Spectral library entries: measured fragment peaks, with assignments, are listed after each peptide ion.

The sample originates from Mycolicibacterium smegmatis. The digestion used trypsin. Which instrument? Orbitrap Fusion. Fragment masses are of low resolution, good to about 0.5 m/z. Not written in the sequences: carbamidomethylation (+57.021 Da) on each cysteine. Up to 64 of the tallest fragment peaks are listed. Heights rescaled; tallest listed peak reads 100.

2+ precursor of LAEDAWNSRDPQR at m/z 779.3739
129.1 15
130.1 6
147.2 9
148.1 4
149.0 10
157.2 5
175.1 21 y1+
185.1 8 b2+
198.1 4
199.2 6
248.1 4
249.3 4
258.0 5
282.2 4
345.1 4
356.2 4
362.2 3
383.2 6 y3-NH3+
400.2 100 y3+
401.3 9 y3+ isotope
411.1 4 b4-H2O+
429.3 4 b4+
472.1 5 a5+
481.1 4
503.4 4
509.3 4
515.3 4 y4+
518.5 6
524.9 4
565.3 23 y9++
566.9 5
572.2 4
575.3 4
603.7 4
623.0 4 y10++
624.0 5
632.0 5
664.6 8
665.5 4
688.5 5
715.4 6
723.0 5 y12++
730.3 11
738.5 13
746.8 19
747.6 30
770.4 11 parent-H2O++
845.3 4
855.6 4
907.4 4
934.5 4
935.5 6
936.5 4
1020.7 4
1041.6 6
1043.5 4 b9+
1048.6 4
1049.6 4
1086.6 7
1131.5 4
1158.6 58 b10+
1159.5 15 b10+ isotope
1195.7 4
1245.6 4
Reliability: 0.99

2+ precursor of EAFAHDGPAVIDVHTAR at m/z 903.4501
129.3 22
136.0 36
169.1 18
175.1 38 y1+
201.1 49 b2+
219.2 26
232.2 40
237.2 19
246.1 19 y2+
272.1 18
311.2 28
324.2 33
330.2 34
338.0 24
348.2 28 b3+
356.2 31
371.1 21
372.1 21
387.1 17
435.5 34
466.2 26 y4-H2O+
488.2 22
490.2 49
528.4 46
569.0 18
574.2 18
582.2 18
583.3 85 y5+
584.3 22 y5+ isotope
587.6 21
608.5 26
653.3 33 b6-H2O+
654.3 28
671.4 34
672.4 20
686.0 34
694.4 42 y13++
695.1 48
728.3 26 b7+
730.5 29
778.3 32
787.4 23
788.3 29
789.5 65
805.6 24
811.4 26 y7+
812.4 45
869.2 20
871.5 35
872.3 25
886.2 49
894.9 100
895.9 25
961.3 23
972.4 28
973.5 17
977.4 18 b10-H2O+
1078.5 38 y10+
1079.5 42
1135.6 48 y11+
1136.7 72
1241.8 19
1250.7 39 y12+
1251.6 37 y12+ isotope
Reliability: 0.99

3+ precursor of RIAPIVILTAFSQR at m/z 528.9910
120.2 4 Imm-F
136.1 10 b2++
145.1 4
157.1 4 y1-H2O+
158.1 4 y1-NH3+
173.1 5
175.1 23 y1+
183.1 5
185.2 6
187.2 13
197.2 6
199.2 7
215.2 7
216.2 5
219.4 5
221.1 4
268.2 6
283.1 4
284.1 4
286.1 7 y2-NH3+
303.2 4 y2+
310.2 8
325.7 9 b6++
341.2 11 b3+
342.2 5
373.2 6
382.2 6 b7++
383.0 4
390.3 11 y3+
402.6 4
480.0 4
481.0 5
520.2 7
523.4 16
537.3 40 y4+
538.2 14 y4+ isotope
551.4 48 b5+
552.3 16 b5+ isotope
608.3 32 y5+
609.4 15 y5+ isotope
622.5 25 a6+
623.5 9
650.4 100 b6+
651.5 42 b6+ isotope
652.4 8
684.5 5
709.3 56 y6+
710.4 27 y6+ isotope
711.3 6
735.6 20
736.5 10
763.5 40 b7+
764.5 23 b7+ isotope
765.5 5
804.5 9 y7-H2O+
805.5 5
822.5 31 y7+
823.5 12 y7+ isotope
843.5 5
848.6 5
876.7 5 b8+
917.5 6 y8-H2O+
935.5 8 y8+
936.5 7
Reliability: 0.99

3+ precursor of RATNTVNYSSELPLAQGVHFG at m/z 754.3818
129.1 11 a1+
136.2 56 Imm-Y
183.2 22
211.1 22 b2-NH3+
217.1 13
250.2 11
258.0 14
282.1 15
285.1 24
286.1 14
294.2 13
322.3 15 b6++
347.3 17
352.2 16
360.1 67 y3+
361.1 13 y3+ isotope
370.6 13
379.5 16 b7++
405.3 10
416.2 17
426.1 13 b4-NH3+
441.4 11
460.8 42 b8++
463.3 22 y9++
463.9 24
467.1 14
481.9 12
504.3 20 b9++
516.2 27 y5+
521.5 11
544.3 28 b5+
566.3 27
589.5 10
595.1 12
599.4 10
615.3 12
627.3 14
640.3 10
643.3 47 b6+
644.3 23
703.4 28
704.3 15
715.3 37 y7+
716.3 12 y7+ isotope
757.4 76 b7+
758.4 41 b7+ isotope
819.1 24
850.5 20
908.4 13 y9-NH3+
920.4 49 b8+
921.5 13 b8+ isotope
925.6 100 y9+
926.6 56 y9+ isotope
927.5 34
991.5 21
1007.5 20 b9+
1077.5 12
1104.7 10
1195.7 23
1223.6 78 b11+
1224.6 58 b11+ isotope
1225.7 14
1336.7 27 b12+
1337.7 20 b12+ isotope
Reliability: 0.99

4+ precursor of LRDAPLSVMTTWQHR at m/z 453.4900
129.1 28
130.1 34
136.1 19
141.0 12
147.1 19
155.0 18
158.2 13
159.1 97 Imm-W
160.0 22
166.1 11
169.1 21
173.1 10
175.1 79 y1+
183.1 22
185.1 20
187.1 19
193.2 13 b3++
201.2 82
203.1 12
213.1 13
214.4 12
228.2 10
229.1 17
241.8 17
249.3 20
253.1 16
257.2 16
263.3 22
274.1 19
277.3 49 b5++
307.2 22
313.3 19
324.2 71
325.3 18
347.2 21
351.2 21
365.3 17
376.2 12
385.3 51 b3+
391.7 14
403.2 13
428.3 38 a4+
440.2 43 y3+
446.3 12
456.2 100 b4+
457.2 20 b4+ isotope
468.4 11
508.3 9
516.0 9
517.3 11
536.2 18
550.4 27
551.3 10
573.3 15 y9++
614.5 27
626.3 17 y4+
627.4 9
638.4 19 a6+
649.3 15
660.4 12
661.5 16
678.4 16 y11++
727.4 22 y5+
828.5 16 y6+
Reliability: 0.99